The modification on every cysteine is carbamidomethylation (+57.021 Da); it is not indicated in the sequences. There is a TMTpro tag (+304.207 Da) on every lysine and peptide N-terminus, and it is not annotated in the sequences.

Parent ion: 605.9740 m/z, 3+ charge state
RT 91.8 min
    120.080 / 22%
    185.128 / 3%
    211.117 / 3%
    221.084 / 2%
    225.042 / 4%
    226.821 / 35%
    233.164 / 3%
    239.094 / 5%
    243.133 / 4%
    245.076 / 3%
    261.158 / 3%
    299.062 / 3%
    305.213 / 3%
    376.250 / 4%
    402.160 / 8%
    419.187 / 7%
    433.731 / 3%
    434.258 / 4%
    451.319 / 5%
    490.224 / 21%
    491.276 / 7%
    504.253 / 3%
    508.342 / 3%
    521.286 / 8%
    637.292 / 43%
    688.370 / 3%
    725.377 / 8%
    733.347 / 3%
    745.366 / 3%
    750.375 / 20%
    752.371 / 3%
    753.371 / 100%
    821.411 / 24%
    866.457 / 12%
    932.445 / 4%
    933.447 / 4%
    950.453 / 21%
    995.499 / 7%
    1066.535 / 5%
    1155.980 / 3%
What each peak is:
120.080	Imm-F
185.128	internal AL
233.164	internal FI-CO
243.133	internal IE
245.076	y2-H2O
261.158	internal FI
305.213	intact tag
376.250	b1
402.160	y3-NH3
419.187	y3
490.224	y4
491.276	b2
504.253	internal FARE
637.292	y5
725.377	a4
733.347	y6-NH3
750.375	y6
753.371	b4
821.411	y7
866.457	b5
932.445	y8-H2O
933.447	y8-H2O 13C
950.453	y8
995.499	b6
1066.535	b7
Hits:
1) ADDFIEALFARED	secure
Modifications: only the fixed ones | Elemental formula: C75[13C]7H123N17[15N]2O27 | Matched intensity: 80% | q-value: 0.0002

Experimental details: Digestion was done with trypsin. Acquisition instrument: Orbitrap Fusion Lumos.